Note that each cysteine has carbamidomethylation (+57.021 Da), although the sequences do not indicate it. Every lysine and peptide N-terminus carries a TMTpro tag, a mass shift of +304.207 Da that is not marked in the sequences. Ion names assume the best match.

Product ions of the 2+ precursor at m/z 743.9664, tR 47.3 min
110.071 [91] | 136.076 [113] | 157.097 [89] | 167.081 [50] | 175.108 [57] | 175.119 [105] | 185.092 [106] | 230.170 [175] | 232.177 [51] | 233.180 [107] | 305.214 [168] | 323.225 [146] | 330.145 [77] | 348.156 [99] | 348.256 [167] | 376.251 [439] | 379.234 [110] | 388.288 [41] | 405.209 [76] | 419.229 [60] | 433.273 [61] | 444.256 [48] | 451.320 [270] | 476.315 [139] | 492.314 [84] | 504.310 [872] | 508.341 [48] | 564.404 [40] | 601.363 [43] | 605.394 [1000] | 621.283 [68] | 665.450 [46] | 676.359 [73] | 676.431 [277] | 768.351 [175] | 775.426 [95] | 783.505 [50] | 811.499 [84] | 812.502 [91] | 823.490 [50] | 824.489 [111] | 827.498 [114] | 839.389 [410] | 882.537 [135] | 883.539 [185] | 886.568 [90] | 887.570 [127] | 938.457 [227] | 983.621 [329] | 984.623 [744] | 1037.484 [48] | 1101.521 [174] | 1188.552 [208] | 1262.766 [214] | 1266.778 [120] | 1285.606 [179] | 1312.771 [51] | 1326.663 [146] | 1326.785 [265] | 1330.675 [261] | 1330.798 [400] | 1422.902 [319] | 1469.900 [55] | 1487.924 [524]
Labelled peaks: [(451.320, "y1"), (508.341, "y2"), (605.394, "y3"), (676.431, "y4"), (886.568, "y6"), (983.621, "y7"), (492.314, "y7++"), (376.251, "b1"), (504.310, "b2"), (601.363, "b3"), (811.499, "b5"), (882.537, "b6"), (348.256, "a1"), (476.315, "a2"), (783.505, "a5"), (379.234, "internal PPLA"), (305.214, "whole tag")]
Top hit: AQPPLAPGK, probability 0.99
Formula: C56[13C]14H117N13[15N]4O17; Intensity explained: 38%; Cleavages seen: 7 of 8; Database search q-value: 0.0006; Neutral mass: 1485.918 Da

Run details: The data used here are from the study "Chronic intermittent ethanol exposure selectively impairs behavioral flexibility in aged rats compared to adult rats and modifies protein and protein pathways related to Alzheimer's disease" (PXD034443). The sample under study is from Rattus norvegicus. Conditions of this sample: material: hippocampus; time: aged (70 weeks old at start); tmt mix: ethanol gavage and water gavage rats; fraction: 10. Proteolysis: trypsin. Spectrometer: Q Exactive HF.